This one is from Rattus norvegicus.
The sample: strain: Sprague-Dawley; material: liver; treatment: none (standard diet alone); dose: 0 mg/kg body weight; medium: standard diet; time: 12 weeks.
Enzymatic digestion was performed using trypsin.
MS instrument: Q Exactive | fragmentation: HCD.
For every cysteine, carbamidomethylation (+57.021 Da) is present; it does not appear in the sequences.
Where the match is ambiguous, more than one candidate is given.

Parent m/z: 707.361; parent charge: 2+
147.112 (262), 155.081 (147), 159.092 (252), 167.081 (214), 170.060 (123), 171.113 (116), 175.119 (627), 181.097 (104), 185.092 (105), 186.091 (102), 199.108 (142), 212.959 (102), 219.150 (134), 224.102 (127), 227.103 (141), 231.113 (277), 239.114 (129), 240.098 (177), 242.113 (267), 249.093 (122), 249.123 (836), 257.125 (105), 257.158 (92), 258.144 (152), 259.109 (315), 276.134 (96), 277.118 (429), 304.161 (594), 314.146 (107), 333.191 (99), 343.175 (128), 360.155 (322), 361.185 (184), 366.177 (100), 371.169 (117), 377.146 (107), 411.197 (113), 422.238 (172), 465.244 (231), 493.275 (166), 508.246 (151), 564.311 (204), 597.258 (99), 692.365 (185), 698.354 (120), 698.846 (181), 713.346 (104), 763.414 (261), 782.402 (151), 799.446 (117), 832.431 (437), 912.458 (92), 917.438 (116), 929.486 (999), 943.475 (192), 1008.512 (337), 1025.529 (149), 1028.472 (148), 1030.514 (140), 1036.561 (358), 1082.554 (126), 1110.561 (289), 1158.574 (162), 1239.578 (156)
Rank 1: GPSFPEPLREER (very strong, 99%)
Theoretical neutral mass: 1412.7048 Da
Cleavages seen: 6 of 11
Precursor neutral mass: 1412.707 Da
Interpreted peaks:
- b2+, 155.081
- y1+, 175.119
- b3-H2O+, 224.102
- b3+, 242.113
- y2+, 304.161
- b4-H2O+, 371.169
- b6-H2O+, 597.258
- precursor-H2O++, 698.354
- precursor-NH3++, 698.846
- y6-NH3+, 782.402
- y6+, 799.446
- y8-NH3+, 1008.512
- y8+, 1025.529
- a10+, 1082.554
- b10+, 1110.561
- b11+, 1239.578